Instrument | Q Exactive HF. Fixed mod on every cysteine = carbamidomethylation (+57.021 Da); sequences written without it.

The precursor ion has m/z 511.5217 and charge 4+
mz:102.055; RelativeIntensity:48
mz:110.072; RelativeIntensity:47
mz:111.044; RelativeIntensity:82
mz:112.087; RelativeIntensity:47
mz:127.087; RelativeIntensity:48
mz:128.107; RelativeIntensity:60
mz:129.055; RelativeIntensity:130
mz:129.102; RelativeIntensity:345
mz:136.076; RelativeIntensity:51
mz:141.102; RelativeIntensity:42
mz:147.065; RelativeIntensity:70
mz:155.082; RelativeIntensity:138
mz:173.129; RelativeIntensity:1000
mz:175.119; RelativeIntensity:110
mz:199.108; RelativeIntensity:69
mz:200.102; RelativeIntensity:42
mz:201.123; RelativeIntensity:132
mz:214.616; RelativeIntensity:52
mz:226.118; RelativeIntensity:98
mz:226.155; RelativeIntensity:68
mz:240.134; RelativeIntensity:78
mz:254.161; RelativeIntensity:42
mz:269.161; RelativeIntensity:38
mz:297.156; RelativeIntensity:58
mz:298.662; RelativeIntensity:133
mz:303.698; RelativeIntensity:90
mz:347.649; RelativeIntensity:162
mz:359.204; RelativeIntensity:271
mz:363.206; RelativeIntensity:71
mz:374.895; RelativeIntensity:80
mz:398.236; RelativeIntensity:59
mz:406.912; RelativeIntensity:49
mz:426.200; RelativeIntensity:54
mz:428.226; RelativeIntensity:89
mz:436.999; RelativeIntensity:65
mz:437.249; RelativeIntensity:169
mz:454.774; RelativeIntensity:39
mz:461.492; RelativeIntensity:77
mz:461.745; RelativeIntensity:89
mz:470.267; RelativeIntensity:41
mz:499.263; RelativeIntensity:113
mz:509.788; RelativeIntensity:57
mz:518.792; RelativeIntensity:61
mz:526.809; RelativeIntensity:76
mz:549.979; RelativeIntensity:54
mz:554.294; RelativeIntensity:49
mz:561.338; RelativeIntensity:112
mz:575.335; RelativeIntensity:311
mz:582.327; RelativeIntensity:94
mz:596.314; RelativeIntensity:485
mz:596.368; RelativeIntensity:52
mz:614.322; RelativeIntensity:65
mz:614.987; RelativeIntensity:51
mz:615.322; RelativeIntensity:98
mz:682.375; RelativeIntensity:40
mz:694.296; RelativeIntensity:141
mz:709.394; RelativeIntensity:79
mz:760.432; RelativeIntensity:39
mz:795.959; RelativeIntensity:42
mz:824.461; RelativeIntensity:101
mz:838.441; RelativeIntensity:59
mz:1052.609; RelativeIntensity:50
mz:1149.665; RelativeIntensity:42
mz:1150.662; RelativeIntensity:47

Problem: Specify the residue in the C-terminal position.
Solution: R, that is, arginine.

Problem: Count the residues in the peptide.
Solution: The peptide is 19 residues long.

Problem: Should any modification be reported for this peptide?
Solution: The answer is yes: phosphorylation on S16.

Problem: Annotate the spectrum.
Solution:
ion	m/z
immonium E	102.055
immonium R-NH3	112.087
PG-CO internal	127.087
PG internal	155.082
a2+	173.129
y1+	175.119
GAA internal	200.102
b2+	201.123
y4-H3PO4++	214.616
PGA internal	226.118
KP internal	226.155
PGAA internal	297.156
y6-H3PO4++	298.662
y6++	347.649
y3+	359.204
PGAAE internal	426.200
y4-H3PO4+	428.226
y17++++	461.492
y17++++ M+1	461.745
y5-H3PO4+	499.263
PGAAEK internal	554.294
y6-H3PO4+	596.314
PKKEI internal	596.368
y17+++	614.987
y17+++ M+1	615.322
y6+	694.296
y14-H3PO4++	760.432
y15-H3PO4++	795.959
y16-H3PO4++	824.461
y8-H3PO4+	838.441

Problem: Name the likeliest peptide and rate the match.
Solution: SIPGAAEKPKKEIPAS(+79.97)PSR
Confidence in the match: 0.98
Not ruled out: none in contention